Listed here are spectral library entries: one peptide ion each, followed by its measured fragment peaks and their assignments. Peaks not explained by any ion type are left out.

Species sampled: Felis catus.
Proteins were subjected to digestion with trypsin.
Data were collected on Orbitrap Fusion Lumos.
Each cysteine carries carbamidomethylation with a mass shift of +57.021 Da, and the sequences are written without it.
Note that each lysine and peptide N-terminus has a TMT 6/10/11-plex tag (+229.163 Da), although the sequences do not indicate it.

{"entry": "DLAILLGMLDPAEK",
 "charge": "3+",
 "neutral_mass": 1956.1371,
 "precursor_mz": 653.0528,
 "mz": [104.053, 141.102, 161.074, 169.097, 189.069, 229.117, 230.170, 284.197, 298.139, 302.153, 328.202, 337.208, 345.197, 360.159, 376.276, 394.721, 417.180, 458.281, 487.308, 505.319, 529.319, 576.356, 614.408, 642.403, 655.398, 673.409, 727.492, 755.487, 770.425, 788.435, 868.571, 901.517, 925.592, 1028.639, 1032.552, 1056.632, 1089.577, 1284.742],
 "intensity": [12.1, 4.0, 1.8, 4.8, 5.0, 2.0, 8.9, 3.0, 2.2, 3.5, 2.7, 26.0, 3.1, 3.4, 20.8, 2.0, 3.6, 6.5, 2.9, 24.4, 27.4, 24.1, 2.9, 66.4, 2.8, 100.0, 3.2, 71.3, 1.9, 26.8, 17.8, 6.5, 58.1, 1.6, 1.5, 10.9, 4.3, 5.1],
 "ann": ["immonium M", "internal-PA-CO", "internal-GM-CO", "internal-PA", "internal-GM", "internal-LD", "tag ion", "internal-LLG", "internal-PAE", "internal-LGM", "y_4-H2O^2+", "y_4^2+", "b_1", "internal-MLD", "y_1", "y_5^2+", "internal-GMLD", "b_2", "y_2-H2O", "y_2", "b_3", "y_3", "a_4", "b_4", "y_4-H2O", "y_4", "a_5", "b_5", "y_5-H2O", "y_5", "b_6", "y_6", "b_7", "a_8", "y_7", "b_8", "y_8", "b_10"]}
Estimated confidence: 99%

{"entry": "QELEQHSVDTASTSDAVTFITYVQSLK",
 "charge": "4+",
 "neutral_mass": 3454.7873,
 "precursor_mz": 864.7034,
 "mz": [110.071, 120.080, 136.075, 230.169, 249.122, 376.276, 489.360, 497.763, 532.268, 576.392, 648.325, 690.342, 698.848, 704.451, 725.361, 725.865, 734.374, 768.876, 777.883, 803.515, 857.458, 920.433, 929.435, 964.955, 1014.484, 1056.006, 1067.627],
 "intensity": [24.3, 42.5, 49.0, 52.6, 18.4, 100.0, 42.8, 24.2, 20.8, 62.5, 33.6, 33.2, 30.2, 62.7, 20.1, 24.7, 32.3, 21.9, 36.1, 31.2, 21.2, 43.7, 87.6, 95.2, 29.7, 40.5, 38.6],
 "ann": ["immonium H", "immonium F", "immonium Y", "tag ion", "internal-TF", "y_1", "y_2", "b_6^2+", "b_7-H2O^2+", "y_3", "b_9^2+", "b_10-NH3^2+", "b_10^2+", "y_4", "b_11-H2O^2+", "b_11-H2O^2+ iso1", "b_11^2+", "b_12-H2O^2+", "b_12^2+", "y_5", "b_5", "b_15-H2O^2+", "b_15^2+", "b_16^2+", "b_17^2+", "b_18-H2O^2+", "y_7"]}
Estimated confidence: 99%

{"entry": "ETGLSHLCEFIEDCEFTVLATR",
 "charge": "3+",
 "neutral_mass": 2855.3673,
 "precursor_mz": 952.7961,
 "mz": [110.071, 175.118, 230.169, 418.725, 427.731, 484.271, 564.288, 628.808, 630.364, 699.383, 702.343, 717.395, 807.467, 854.453, 1096.536, 1105.499, 1211.566, 1340.606, 1453.688],
 "intensity": [57.6, 94.8, 100.0, 17.4, 70.1, 17.2, 35.1, 54.6, 38.3, 27.0, 41.4, 94.4, 15.1, 34.0, 30.2, 64.3, 33.9, 36.3, 20.1],
 "ann": ["immonium H", "y_1", "tag ion", "b_6-H2O^2+", "b_6^2+", "b_7^2+", "b_8^2+", "b_9^2+", "b_4", "b_5-H2O", "b_10^2+", "b_5", "y_7", "b_6", "y_9", "y_18-NH3^2+", "y_10", "y_11", "y_12"]}
Estimated confidence: 99%

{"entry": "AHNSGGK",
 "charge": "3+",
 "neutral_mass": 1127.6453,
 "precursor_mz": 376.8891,
 "mz": [110.071, 115.050, 145.061, 202.083, 217.152, 219.637, 230.170, 252.109, 273.212, 276.658, 301.207, 311.168, 311.662, 320.173, 339.680, 340.172, 370.886, 371.214, 406.216, 410.272, 433.298, 438.267, 490.319, 552.309, 577.351, 674.368],
 "intensity": [34.6, 2.8, 4.4, 6.7, 3.8, 46.4, 50.6, 3.7, 23.1, 42.6, 74.1, 7.5, 8.8, 7.6, 5.2, 4.7, 7.5, 11.1, 6.8, 35.7, 68.0, 100.0, 86.7, 8.1, 42.5, 14.9],
 "ann": ["immonium H", "internal-GG", "internal-SG", "internal-NS", "y_2^2+", "b_2^2+", "tag ion", "internal-HN", "a_1", "b_3^2+", "b_1", "b_4-H2O^2+", "b_4-NH3^2+", "b_4^2+", "b_5-H2O^2+", "b_5-NH3^2+", "precursor-H2O^3+", "precursor-NH3^3+", "y_6-NH3^2+", "a_2", "y_2", "b_2", "y_3", "b_3", "y_4", "y_5-NH3"]}
Estimated confidence: 95%

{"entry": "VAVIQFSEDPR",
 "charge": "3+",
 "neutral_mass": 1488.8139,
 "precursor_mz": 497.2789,
 "mz": [101.071, 120.081, 158.093, 175.119, 230.170, 235.107, 255.145, 272.172, 301.244, 329.239, 400.276, 471.351, 499.345, 603.273, 612.429, 740.487, 750.343],
 "intensity": [8.9, 20.6, 3.5, 14.6, 15.0, 3.9, 3.8, 100.0, 7.3, 9.6, 31.7, 7.1, 78.3, 7.8, 26.5, 12.4, 10.2],
 "ann": ["immonium Q", "immonium F", "y_1-NH3", "y_1", "tag ion", "internal-FS", "y_2-NH3", "y_2", "a_1", "b_1", "b_2", "a_3", "b_3", "y_5", "b_4", "b_5", "y_6"]}
Estimated confidence: 99%

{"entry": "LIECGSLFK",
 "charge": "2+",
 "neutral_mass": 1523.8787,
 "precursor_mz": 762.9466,
 "mz": [102.055, 120.080, 230.170, 315.259, 343.254, 376.275, 428.340, 456.337, 523.344, 557.384, 585.380, 636.426, 723.457, 754.437, 780.484, 889.468, 940.511, 1002.541, 1069.551, 1149.613, 1182.637],
 "intensity": [5.3, 17.1, 100.0, 21.5, 51.7, 51.0, 7.4, 22.2, 23.7, 6.8, 20.5, 7.0, 8.9, 8.0, 16.1, 13.9, 21.4, 11.7, 35.7, 11.7, 32.5],
 "ann": ["immonium E", "immonium F", "tag ion", "a_1", "b_1", "y_1", "a_2", "b_2", "y_2", "a_3", "b_3", "y_3", "y_4", "precursor-NH3^2+", "y_5", "b_6", "y_6", "b_7", "y_7", "b_8", "y_8"]}
Estimated confidence: 99%